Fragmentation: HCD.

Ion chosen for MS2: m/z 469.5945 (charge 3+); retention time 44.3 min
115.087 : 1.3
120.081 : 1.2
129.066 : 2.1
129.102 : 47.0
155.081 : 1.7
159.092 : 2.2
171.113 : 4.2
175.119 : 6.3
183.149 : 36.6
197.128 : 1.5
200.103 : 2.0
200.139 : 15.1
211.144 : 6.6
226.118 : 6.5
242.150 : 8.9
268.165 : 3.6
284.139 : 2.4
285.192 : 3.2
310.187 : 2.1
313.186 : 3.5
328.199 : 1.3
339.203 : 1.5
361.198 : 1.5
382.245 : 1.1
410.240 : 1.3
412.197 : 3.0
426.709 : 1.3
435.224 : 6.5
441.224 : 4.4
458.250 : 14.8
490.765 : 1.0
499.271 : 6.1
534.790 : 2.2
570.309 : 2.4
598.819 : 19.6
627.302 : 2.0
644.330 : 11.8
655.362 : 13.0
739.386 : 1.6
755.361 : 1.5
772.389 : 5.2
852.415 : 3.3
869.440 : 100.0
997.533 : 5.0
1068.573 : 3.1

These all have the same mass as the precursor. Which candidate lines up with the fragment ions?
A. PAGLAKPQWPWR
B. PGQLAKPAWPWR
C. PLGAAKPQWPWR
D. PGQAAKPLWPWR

Choice C (PLGAAKPQWPWR). Counting the matched b and y ions gives 15 for A, 6 for B, 18 for C and 6 for D.

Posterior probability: 99%
Peak labels:
ion	m/z
y1	175.12
y2	361.20
y3	458.25
y4	644.33
y5	772.39
y6	869.44
y6^2+	435.22
y7	997.53
y7^2+	499.27
y8	1068.57
y8^2+	534.79
y9^2+	570.31
y10^2+	598.82
y11^2+	655.36
b2	211.14
b3	268.17
b4	339.20
b5	410.24
y3-17	441.22
y4-17	627.30
y5-17	755.36
y6-17	852.42
y6-17^2+	426.71
a2	183.15
a5	382.25
int(GA)	129.07
int(LG)	171.11
int(GAA)	200.10
int(AK)	200.14
int(PQ)	226.12
int(LGA)	242.15
int(WP)	284.14
int(LGAA)	313.19
int(GAAK)	328.20
int(PQW)	412.20
imm W	159.09